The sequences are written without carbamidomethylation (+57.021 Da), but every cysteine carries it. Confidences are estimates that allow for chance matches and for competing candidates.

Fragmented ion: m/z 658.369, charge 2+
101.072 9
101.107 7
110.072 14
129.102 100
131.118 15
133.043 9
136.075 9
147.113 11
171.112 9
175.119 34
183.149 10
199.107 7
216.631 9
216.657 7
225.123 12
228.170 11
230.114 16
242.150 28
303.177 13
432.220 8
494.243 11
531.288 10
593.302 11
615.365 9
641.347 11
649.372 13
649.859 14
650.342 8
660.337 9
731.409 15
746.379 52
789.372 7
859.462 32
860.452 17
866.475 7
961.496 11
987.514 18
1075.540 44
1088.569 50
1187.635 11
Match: KVTQLSGGELQR (0.98)
Bond coverage: 7 of 11 | From protein: RNase L inhibitor (QR46_1791, A0A132NVX7) | Measured neutral mass: 1314.723 Da | Residues the ladder does not order: S6-L10
Peak labels:
101.072 9 immonium Q
101.107 7 a1
110.072 14 n/a
129.102 100 n/a
131.118 15 n/a
133.043 9 n/a
136.075 9 n/a
147.113 11 n/a
171.112 9 n/a
175.119 34 y1
183.149 10 n/a
199.107 7 n/a
216.631 9 n/a
216.657 7 n/a
225.123 12 n/a
228.170 11 b2
230.114 16 n/a
242.150 28 n/a
303.177 13 y2
432.220 8 n/a
494.243 11 n/a
531.288 10 n/a
593.302 11 n/a
615.365 9 n/a
641.347 11 n/a
649.372 13 n/a
649.859 14 precursor-NH3++
650.342 8 n/a
660.337 9 n/a
731.409 15 n/a
746.379 52 y7
789.372 7 n/a
859.462 32 y8
860.452 17 n/a
866.475 7 n/a
961.496 11 n/a
987.514 18 y9
1075.540 44 n/a
1088.569 50 y10
1187.635 11 y11
Probable second peptide in the scan: IQNTETVVEQR (2+, m/z 658.84): b2 242.15, y3 432.22, y4 531.29, y6 731.41, y8 961.50, y9 1075.54

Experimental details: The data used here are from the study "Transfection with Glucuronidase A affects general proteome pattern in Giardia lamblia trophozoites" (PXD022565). organism=Giardia duodenalis assemblage B. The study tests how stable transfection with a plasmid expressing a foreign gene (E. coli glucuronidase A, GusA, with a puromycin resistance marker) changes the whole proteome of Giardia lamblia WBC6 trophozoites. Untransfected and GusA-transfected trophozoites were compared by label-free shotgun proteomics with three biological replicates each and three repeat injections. The sample: strain: WBC6; material: trophozoites; genotype: wild type (untransfected); medium: modified TYI-S-33. Digestion enzyme: trypsin. The spectra come from Q Exactive HF, and fragmentation was by HCD.